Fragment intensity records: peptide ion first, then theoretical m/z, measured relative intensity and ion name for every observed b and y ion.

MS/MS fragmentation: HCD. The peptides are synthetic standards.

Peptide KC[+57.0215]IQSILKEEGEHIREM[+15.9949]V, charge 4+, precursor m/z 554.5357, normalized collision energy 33
118.086  100% (y1)
265.122  9% (y2)
265.641  11% (b4 2+)
289.133  11% (b2)
309.157  15% (b5 2+)
394.164  4% (y3)
400.708  33% (y6 2+)
402.217  13% (b3)
422.241  5% (b7 2+)
458.222  13% (y11 3+)
493.740  19% (y8 2+)
495.917  15% (y12 3+)
518.264  19% (b13 3+)
530.276  35% (b4)
558.261  11% (y9 2+)
562.622  5% (y14 3+)
605.309  15% (y15 3+)
615.332  14% (b10 2+)
617.308  47% (b5)
622.782  31% (y10 2+)
643.003  15% (y16 3+)
663.349  44% (y5)
686.830  68% (y11 2+)
696.347  33% (y17 3+)
700.019  6% (b17 3+)
730.392  28% (b6)
743.372  59% (y12 2+)
776.893  6% (b13 2+)
799.914  6% (y13 2+)
800.408  22% (y6)
907.459  15% (y15 2+)
986.472  9% (y8)
1244.558  6% (y10)

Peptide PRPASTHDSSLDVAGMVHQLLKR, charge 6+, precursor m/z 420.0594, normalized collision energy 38
175.119  59% (y1)
254.161  58% (b2)
303.214  18% (y2)
374.198  20% (b7 2+)
397.753  79% (y6 2+)
416.298  20% (y3)
431.712  100% (b8 2+)
447.288  9% (y7 2+)
475.228  45% (b9 2+)
512.808  15% (y8 2+)
518.744  66% (b10 2+)
529.382  49% (y4)
541.319  38% (y9 2+)
576.837  20% (y10 2+)
610.331  41% (b6)
632.799  52% (b12 2+)
657.441  97% (y5)
747.390  12% (b7)
794.500  69% (y6)
893.568  22% (y7)

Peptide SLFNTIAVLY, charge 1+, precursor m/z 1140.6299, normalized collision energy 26
201.123  2% (b2)
295.165  5% (y2)
348.192  7% (b3)
394.234  3% (y3)
462.235  10% (b4)
563.282  48% (b5)
578.355  3% (y5)
676.366  39% (b6)
747.404  70% (b7)
793.445  4% (y7)
846.472  100% (b8)
959.556  37% (b9)

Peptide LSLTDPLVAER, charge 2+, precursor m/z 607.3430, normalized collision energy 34
175.119  7% (y1)
201.123  17% (b2)
294.179  1% (y5 2+)
304.162  1% (y2)
314.207  1% (b3)
342.706  8% (y6 2+)
375.199  8% (y3)
400.219  1% (y7 2+)
415.255  2% (b4)
474.267  6% (y4)
507.285  1% (y9 2+)
530.282  1% (b5)
587.351  4% (y5)
684.404  100% (y6)
740.419  1% (b7)
799.431  19% (y7)
900.479  27% (y8)
1013.563  10% (y9)
1100.595  9% (y10)

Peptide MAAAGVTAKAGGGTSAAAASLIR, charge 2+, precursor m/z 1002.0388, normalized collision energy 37
175.119  15% (y1)
203.085  13% (b2)
274.122  22% (b3)
288.203  2% (y2)
345.159  5% (b4)
402.181  13% (b5)
488.319  6% (y4)
501.249  9% (b6)
559.356  4% (y5)
602.297  6% (b7)
630.393  4% (y6)
665.875  15% (y15 2+)
673.334  4% (b8)
751.918  4% (y17 2+)
772.468  5% (y8)
829.963  4% (y19 2+)
859.500  7% (y9)
865.481  2% (y20 2+)
872.466  7% (b10)
901.000  3% (y21 2+)
929.487  2% (b11)
960.547  5% (y10)
1017.569  9% (y11)
1074.590  16% (y12)
1131.612  75% (y13)
1202.649  100% (y14)
1330.744  40% (y15)
1401.781  29% (y16)
1502.828  38% (y17)
1601.897  2% (y18)
1658.918  7% (y19)

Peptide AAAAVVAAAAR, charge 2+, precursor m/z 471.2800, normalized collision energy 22
143.081  17% (b2)
175.119  2% (y1)
214.119  28% (b3)
246.156  5% (y2)
279.672  1% (y6 2+)
285.156  43% (b4)
317.193  9% (y3)
329.206  5% (y7 2+)
364.724  1% (y8 2+)
384.224  44% (b5)
388.230  23% (y4)
400.243  7% (y9 2+)
435.761  1% (y10 2+)
459.267  50% (y5)
483.293  17% (b6)
554.330  8% (b7)
558.336  100% (y6)
625.367  4% (b8)
657.404  48% (y7)
696.404  2% (b9)
728.441  22% (y8)
767.441  1% (b10)
799.478  17% (y9)
870.516  1% (y10)

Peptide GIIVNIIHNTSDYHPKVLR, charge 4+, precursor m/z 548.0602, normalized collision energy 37
171.113  22% (b2)
175.119  13% (y1)
284.197  9% (b3)
288.203  4% (y2)
306.713  15% (y5 2+)
375.243  9% (y6 2+)
387.271  5% (y3)
456.774  19% (y7 2+)
489.588  22% (y12 3+)
515.366  5% (y4)
527.283  6% (y13 3+)
557.804  4% (y9 2+)
564.978  4% (y14 3+)
602.992  14% (y15 3+)
608.328  10% (y10 2+)
612.419  100% (y5)
636.015  14% (y16 3+)
665.349  36% (y11 2+)
733.879  50% (y12 2+)
749.478  7% (y6)
790.421  21% (y13 2+)
846.963  4% (y14 2+)
903.984  5% (y15 2+)
912.541  9% (y7)
1114.600  7% (y9)
1215.648  13% (y10)
1329.691  12% (y11)

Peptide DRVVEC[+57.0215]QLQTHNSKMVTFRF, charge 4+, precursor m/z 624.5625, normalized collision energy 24
166.086  65% (y1)
300.161  8% (b5 2+)
380.176  17% (b6 2+)
400.710  12% (y6 2+)
444.206  39% (b7 2+)
456.568  7% (y11 3+)
469.256  8% (y3)
470.272  20% (b4)
500.748  19% (b8 2+)
536.949  10% (y13 3+)
565.295  9% (y9 2+)
570.303  52% (y4)
599.315  45% (b5)
609.626  27% (b15 3+)
615.301  37% (b10 2+)
632.978  22% (y15 3+)
633.824  21% (y10 2+)
642.649  17% (b16 3+)
669.372  33% (y5)
676.331  11% (b17 3+)
684.348  58% (y11 2+)
748.377  100% (y12 2+)
759.345  13% (b6)
784.368  17% (b13 2+)
800.412  35% (y6)
804.919  72% (y13 2+)
848.415  28% (b14 2+)
887.404  40% (b7)

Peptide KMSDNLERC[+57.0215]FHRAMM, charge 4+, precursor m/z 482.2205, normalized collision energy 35
150.058  96% (y1)
260.143  3% (b2)
281.099  4% (y2)
323.152  4% (y5 2+)
396.686  4% (y6 2+)
450.879  3% (y10 3+)
462.202  8% (b4)
488.893  8% (y11 3+)
508.237  21% (y4)
525.582  4% (b12 3+)
527.236  5% (y12 3+)
549.261  10% (b13 3+)
554.752  18% (y8 2+)
556.246  10% (y13 3+)
599.927  8% (y14 3+)
619.273  44% (y9 2+)
645.296  20% (y5)
675.815  19% (y10 2+)
732.836  40% (y11 2+)
790.350  36% (y12 2+)
792.364  6% (y6)
833.866  100% (y13 2+)
952.395  4% (y7)

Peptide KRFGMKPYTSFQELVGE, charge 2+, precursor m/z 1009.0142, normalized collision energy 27
148.060  1% (y1)
205.082  3% (y2)
285.203  4% (b2)
304.150  3% (y3)
417.234  2% (y4)
432.272  1% (b3)
489.293  1% (b4)
546.277  2% (y5)
598.816  1% (b10 2+)
620.334  5% (b5)
672.350  3% (b11 2+)
674.336  2% (y6)
736.379  8% (b12 2+)
748.429  28% (b6)
800.901  32% (b13 2+)
845.481  1% (b7)
857.443  73% (b14 2+)
906.977  100% (b15 2+)
935.488  17% (b16 2+)
944.967  5% (y16 2+)
1008.545  5% (b8)
1109.592  3% (b9)
1196.625  1% (b10)
1269.600  3% (y11)
1343.693  2% (b11)

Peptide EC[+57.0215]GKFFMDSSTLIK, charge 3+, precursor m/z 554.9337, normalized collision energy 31
147.113  23% (y1)
187.144  3% (y3 2+)
260.197  17% (y2)
290.081  7% (b2)
324.700  2% (y6 2+)
373.281  8% (y3)
447.734  3% (y8 2+)
474.329  13% (y4)
561.361  28% (y5)
648.393  51% (y6)
687.360  19% (y12 2+)
758.844  20% (b13 2+)
763.420  100% (y7)
767.376  9% (y13 2+)
769.334  5% (b6)
894.460  32% (y8)
1041.529  8% (y9)
1188.597  7% (y10)